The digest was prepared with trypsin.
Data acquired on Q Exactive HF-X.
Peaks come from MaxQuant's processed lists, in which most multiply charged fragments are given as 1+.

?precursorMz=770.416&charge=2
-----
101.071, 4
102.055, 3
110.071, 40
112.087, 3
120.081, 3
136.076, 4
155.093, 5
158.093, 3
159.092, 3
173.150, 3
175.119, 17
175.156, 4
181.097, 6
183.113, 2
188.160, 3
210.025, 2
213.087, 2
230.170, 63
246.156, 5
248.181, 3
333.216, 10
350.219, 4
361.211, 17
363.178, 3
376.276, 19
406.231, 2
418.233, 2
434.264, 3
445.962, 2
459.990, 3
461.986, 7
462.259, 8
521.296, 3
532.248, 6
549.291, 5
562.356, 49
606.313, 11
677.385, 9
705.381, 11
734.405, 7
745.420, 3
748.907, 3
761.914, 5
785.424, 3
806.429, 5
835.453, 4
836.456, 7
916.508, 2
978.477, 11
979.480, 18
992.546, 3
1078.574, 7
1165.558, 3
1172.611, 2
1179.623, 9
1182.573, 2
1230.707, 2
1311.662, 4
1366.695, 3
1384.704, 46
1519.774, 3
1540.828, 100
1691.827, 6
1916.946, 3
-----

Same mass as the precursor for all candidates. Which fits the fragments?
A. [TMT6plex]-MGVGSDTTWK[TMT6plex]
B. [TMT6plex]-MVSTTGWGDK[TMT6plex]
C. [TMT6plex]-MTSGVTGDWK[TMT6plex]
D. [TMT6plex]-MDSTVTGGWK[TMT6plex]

Choice C ([TMT6plex]-MTSGVTGDWK[TMT6plex]).

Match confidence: 99%
What each peak is: 376.276: y1, 562.356: y2, 677.385: y3, 734.405: y4, 835.453: y5, 418.233: y5++, 1078.574: y8, 1179.623: y9, 361.211: b1, 462.259: b2, 549.291: b3, 606.313: b4, 705.381: b5, 806.429: b6, 978.477: b8, 916.508: y6-H2O, 333.216: a1, 434.264: a2, 521.296: a3, 159.092: W immonium, 230.170: tag ion